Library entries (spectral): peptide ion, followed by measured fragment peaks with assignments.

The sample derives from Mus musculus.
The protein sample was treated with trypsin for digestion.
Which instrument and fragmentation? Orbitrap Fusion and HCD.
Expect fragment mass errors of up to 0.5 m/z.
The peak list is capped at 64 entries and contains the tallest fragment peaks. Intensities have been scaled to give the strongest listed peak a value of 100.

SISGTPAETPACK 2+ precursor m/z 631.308
(129.05 24) y1-H2O;(143.06 6);(156.94 100);(173.06 35) a2;
(184.07 12);(199.05 13);(201.05 17) b2;(202.05 10);
(227.10 14);(234.13 8);(272.04 7);(284.15 7);
(327.22 4) b4-H2O;(355.12 6);(359.19 8);(387.24 3);
(391.41 5);(399.30 3);(400.20 4);(408.70 10) y8²⁺;
(418.19 18) y4;(448.37 11);(450.17 5);(462.08 5);
(515.41 6);(519.43 13) y5;(520.09 5);(531.60 5);
(598.18 5);(599.04 6);(622.86 11);(647.91 9);
(686.66 8);(719.34 5) y7;(734.26 5);(744.24 7);
(776.75 6);(792.57 6);(793.52 8);(816.37 28) y8;
(817.36 15) y8 M+1;(826.06 7);(861.59 9);(876.64 11);
(885.48 6);(916.61 4);(925.39 6);(934.42 17);
(941.08 5);(974.49 10) y10;(990.06 6);(1032.49 3);
(1038.83 2);(1043.52 4) y11-H2O;(1044.49 3);(1061.54 19) y11;
(1062.45 11) y11 M+1;(1101.45 1);(1195.75 2)
How sure: almost certain

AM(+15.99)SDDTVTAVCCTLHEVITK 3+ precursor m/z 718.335
(129.07 16);(137.99 100);(147.11 15) y1;(154.96 20);
(173.13 23);(187.13 35);(201.16 16) b2-H2O;(202.09 34) b2-NH3 or b4-H2O²⁺;
(203.05 31);(215.13 22);(219.14 34) b2;(248.11 19) y2;
(318.07 9);(361.12 11);(363.61 14);(374.21 9);
(410.32 13);(419.15 16);(421.14 10) b4;(460.17 9);
(472.40 14);(500.19 11);(548.49 10);(571.46 13);
(573.22 11);(601.23 20);(639.45 13);(658.69 13);
(672.12 17);(673.20 12);(688.77 18);(709.47 14) y13²⁺ or y6-NH3;
(726.22 18);(728.46 16);(758.96 15) y14²⁺;(786.23 13);
(789.30 11);(809.91 14);(821.52 17) y7-H2O;(827.64 16);
(878.41 16);(888.50 14);(899.34 14);(914.03 19);
(916.56 15);(958.86 24);(967.83 21);(968.66 16);
(969.80 17);(1023.71 9);(1043.63 13) y9;(1068.64 12);
(1112.14 11);(1145.63 12);(1146.61 43) y10;(1147.58 18) y10 M+1;
(1148.60 12);(1191.71 10);(1245.68 25) y11;(1246.75 13) y11 M+1;
(1247.67 9);(1316.68 15) y12;(1417.82 22) y13;(1418.81 14) y13 M+1
How sure: almost certain

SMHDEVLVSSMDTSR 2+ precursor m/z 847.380
(129.04 4);(136.10 3);(156.26 5);(156.95 100) y1-H2O;
(157.98 3);(175.09 3) y1;(228.19 3);(232.08 2);
(244.03 2) y2-H2O;(253.12 3);(311.33 3);(355.98 5);
(363.11 3) y3;(382.10 3);(438.14 3);(459.07 4);
(463.13 3);(470.80 3);(478.64 3);(485.06 3);
(511.28 3);(513.33 3);(524.06 2);(558.72 3);
(567.10 4);(600.20 6) b5;(645.87 5);(689.29 4);
(693.15 5);(696.37 4) y6;(699.28 8) b6;(738.51 17) y13²⁺;
(741.43 4);(751.05 4);(783.28 10) y7;(789.88 4);
(790.86 7);(812.34 5) b7;(813.50 7);(827.32 4);
(882.32 13) y8;(905.48 4);(923.57 4);(924.31 4);
(958.37 3);(995.53 8) y9;(996.39 5) y9 M+1;(1017.60 5);
(1032.38 5);(1066.79 5);(1087.22 3);(1092.00 3);
(1094.56 4) y10;(1108.09 3);(1113.93 3);(1123.46 3);
(1132.31 3);(1133.41 3);(1141.91 3);(1200.89 3);
(1214.79 2);(1237.89 3);(1338.73 6) y12;(1339.72 3) y12 M+1
How sure: almost certain

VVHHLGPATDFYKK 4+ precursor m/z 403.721
(129.08 14) y1-H2O;(136.06 4) immonium Y;(156.31 4);(156.95 100);
(157.96 10);(159.07 4);(241.32 2);(258.10 2) y2-NH3;
(259.08 2);(272.05 2);(275.10 4) y2;(292.11 2);
(308.17 3) a3;(323.92 3);(325.81 3);(336.21 3) b3;
(370.20 3);(398.33 3);(427.32 3);(432.68 3);
(445.13 4);(456.30 4);(500.45 2);(503.42 2);
(514.11 3);(519.16 2);(534.39 2);(585.28 3) y4;
(613.41 2);(643.32 1);(645.77 2);(659.37 1);
(660.31 2);(673.34 1);(700.48 1);(738.42 1);
(801.36 1)
How sure: almost certain